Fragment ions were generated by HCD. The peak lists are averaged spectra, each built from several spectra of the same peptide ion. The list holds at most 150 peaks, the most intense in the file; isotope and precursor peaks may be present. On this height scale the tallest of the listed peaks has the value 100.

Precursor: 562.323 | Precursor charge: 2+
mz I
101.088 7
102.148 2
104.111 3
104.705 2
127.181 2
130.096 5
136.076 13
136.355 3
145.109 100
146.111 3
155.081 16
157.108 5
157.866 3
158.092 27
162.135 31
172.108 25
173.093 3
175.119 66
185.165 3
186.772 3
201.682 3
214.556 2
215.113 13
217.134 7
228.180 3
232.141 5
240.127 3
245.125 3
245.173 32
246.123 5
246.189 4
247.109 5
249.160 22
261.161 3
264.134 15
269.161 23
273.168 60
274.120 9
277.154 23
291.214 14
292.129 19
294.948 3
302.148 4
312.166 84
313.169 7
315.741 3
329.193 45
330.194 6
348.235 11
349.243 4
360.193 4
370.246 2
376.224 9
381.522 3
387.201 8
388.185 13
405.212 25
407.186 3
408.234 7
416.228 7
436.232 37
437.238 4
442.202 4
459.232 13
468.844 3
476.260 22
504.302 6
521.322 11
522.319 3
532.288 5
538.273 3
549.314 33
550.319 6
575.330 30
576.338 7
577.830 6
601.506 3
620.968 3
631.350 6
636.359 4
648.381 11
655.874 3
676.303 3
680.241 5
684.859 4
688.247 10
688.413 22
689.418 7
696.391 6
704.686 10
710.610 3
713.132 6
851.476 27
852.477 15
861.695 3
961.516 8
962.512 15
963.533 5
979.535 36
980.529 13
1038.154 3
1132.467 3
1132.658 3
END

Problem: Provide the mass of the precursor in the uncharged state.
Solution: It comes to 1122.631 Da, via (m/z − 1.00728) × 2.

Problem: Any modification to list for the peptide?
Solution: Yep: an iTRAQ 4-plex tag on the N-terminus.

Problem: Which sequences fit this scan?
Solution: [+144.1021]-QYIVFPGR, probability 99%

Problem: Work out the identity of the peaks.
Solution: 145.11 -> tag ion, 312.17 -> y3-NH3, 175.12 -> y1, 273.17 -> b1, 329.19 -> y3, 436.23 -> b2, 549.31 -> b3, 245.17 -> a1, 575.33 -> y5, 851.48 -> y7, 158.09 -> y1-NH3, 277.15 -> internal YI, 249.16 -> internal YI-CO, 688.41 -> y6, 476.26 -> y4, 155.08 -> internal PG, 852.48 -> y7 isotope, 136.08 -> immonium Y, 459.23 -> y4-NH3, 215.11 -> y2-NH3, 648.38 -> b4, 521.32 -> a3, 376.22 -> internal YIV, 576.34 -> y5 isotope, 313.17 -> y3-NH3 isotope, 689.42 -> y6 isotope, 408.23 -> a2, 217.13 -> internal FP-CO, 550.32 -> b3 isotope, 330.19 -> y3 isotope, 631.35 -> b4-NH3, 232.14 -> y2, 157.11 -> y1-H2O, 532.29 -> b3-NH3, 437.24 -> b2 isotope, 302.15 -> internal FPG, 245.13 -> internal FP, 522.32 -> a3 isotope, 146.11 -> tag ion isotope

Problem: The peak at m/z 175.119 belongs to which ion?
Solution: m/z 175.119 = y1; the last residue (R), charge 1+.

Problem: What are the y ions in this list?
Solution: y1, y2, y3, y4, y5, y6 and y7.

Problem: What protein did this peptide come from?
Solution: Large ribosomal subunit protein bL21c (RPL21, P51412), residues 110 to 117.